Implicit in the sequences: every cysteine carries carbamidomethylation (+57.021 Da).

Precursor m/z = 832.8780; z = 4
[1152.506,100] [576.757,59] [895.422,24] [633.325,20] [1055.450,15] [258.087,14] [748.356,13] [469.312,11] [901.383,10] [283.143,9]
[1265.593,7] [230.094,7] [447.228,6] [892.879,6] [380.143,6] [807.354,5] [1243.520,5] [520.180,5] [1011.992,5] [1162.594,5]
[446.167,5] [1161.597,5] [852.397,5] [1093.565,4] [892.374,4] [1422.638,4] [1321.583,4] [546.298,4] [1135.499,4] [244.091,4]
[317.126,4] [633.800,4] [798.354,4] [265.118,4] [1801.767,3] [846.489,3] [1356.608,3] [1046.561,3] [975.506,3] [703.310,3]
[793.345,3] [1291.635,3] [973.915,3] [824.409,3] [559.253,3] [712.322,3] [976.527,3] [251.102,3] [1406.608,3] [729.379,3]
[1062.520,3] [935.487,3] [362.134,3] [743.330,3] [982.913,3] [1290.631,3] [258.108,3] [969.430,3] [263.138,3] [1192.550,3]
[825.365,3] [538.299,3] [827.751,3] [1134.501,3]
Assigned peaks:
230.094	int. PC-CO
244.091	int. DQ
258.087	int. PC
258.108	int. QE
263.138	int. YV
265.118	int. TY
317.126	b3
362.134	int. YTD-H2O
380.143	int. YTD
446.167	b4
447.228	y4
520.180	int. PCFD
546.298	y5
559.253	b5
576.757	y10^2+
633.325	y6
703.310	b13-NH3^2+
748.356	y7
793.345	b14^2+
824.409	a8
852.397	b8
892.374	b16-H2O^2+
892.879	b16-NH3^2+
895.422	y8
901.383	b16^2+
973.915	b17-H2O^2+
982.913	b17^2+
1055.450	y9
1134.501	y10-H2O
1135.499	y10-NH3
1152.506	y10
1192.550	b11
1265.593	y11
1321.583	b12
1422.638	b13
1801.767	b16
Likeliest peptide: GMQELGVHPDQETYTDYVIPCFDSVNSAR (confidence 0.99)
Formula: C143H214N38O50S2
Theoretical neutral mass: 3327.4812 Da
Bonds covered: 18 of 28
Protein: Leucine-rich PPR motif-containing protein, mitochondrial (LRPPRC, P42704)
Organism: Homo sapiens
Residues whose order the peaks leave open: G1-Q3, G6-H8, P9-Q11, T15-D16, N26-R29

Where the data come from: Organisms in this study: Homo sapiens and Mus musculus. Peptides were generated by digestion with trypsin. Instrument | Q Exactive.